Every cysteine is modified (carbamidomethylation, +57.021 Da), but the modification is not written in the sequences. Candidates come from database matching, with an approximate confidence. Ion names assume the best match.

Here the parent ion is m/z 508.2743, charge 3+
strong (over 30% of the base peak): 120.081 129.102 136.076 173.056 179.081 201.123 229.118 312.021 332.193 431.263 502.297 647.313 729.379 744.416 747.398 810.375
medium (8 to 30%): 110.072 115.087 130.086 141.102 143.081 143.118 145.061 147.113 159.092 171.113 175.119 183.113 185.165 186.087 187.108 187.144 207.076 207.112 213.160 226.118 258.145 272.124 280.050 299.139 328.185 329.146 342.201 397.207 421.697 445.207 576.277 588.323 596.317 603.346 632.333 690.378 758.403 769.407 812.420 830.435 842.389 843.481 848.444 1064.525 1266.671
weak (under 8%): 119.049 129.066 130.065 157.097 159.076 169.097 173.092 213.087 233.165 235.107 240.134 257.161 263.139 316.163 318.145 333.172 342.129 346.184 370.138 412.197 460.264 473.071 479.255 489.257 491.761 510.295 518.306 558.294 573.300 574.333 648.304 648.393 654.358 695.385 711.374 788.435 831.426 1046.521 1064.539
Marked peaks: 147.113 is y1 +K, 332.193 is y3 +GQ, 431.263 is y4 +V, 502.297 is y5 +A, 603.346 is y6 +T, 690.378 is y7 +S, 747.398 is y8 +G, 848.444 is y9 +T, 229.118 is b2 +ID, 342.201 is b3 +L, 129.102 is y1-H2O, 130.086 is y1-NH3, 257.161 is y2-H2O, 258.145 is y2-NH3, 830.435 is y9-H2O, 831.426 is y9-NH3, 489.257 is y10-H2O^2+, 1064.539 is y11-H2O, 510.295 is b5-H2O, 758.403 is b7-H2O, 201.123 is a2, 328.185 is internal DLV, 120.081 is imm F
Match: IDLVSFTGSTAVGQK (secure, 99%)
Elemental formula: C67H111N17O23
Calculated monoisotopic mass: 1521.8039 Da
Precursor mass error: -1.8 ppm
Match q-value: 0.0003

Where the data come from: Species of origin: Nematostella vectensis. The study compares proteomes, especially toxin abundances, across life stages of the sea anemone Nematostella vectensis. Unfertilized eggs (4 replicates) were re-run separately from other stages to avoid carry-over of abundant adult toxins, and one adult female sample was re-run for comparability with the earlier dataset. Protease for the digest: trypsin. MS instrument: Q Exactive. Processing: isotope clusters collapsed and converted to charge 1; other peaks left as measured.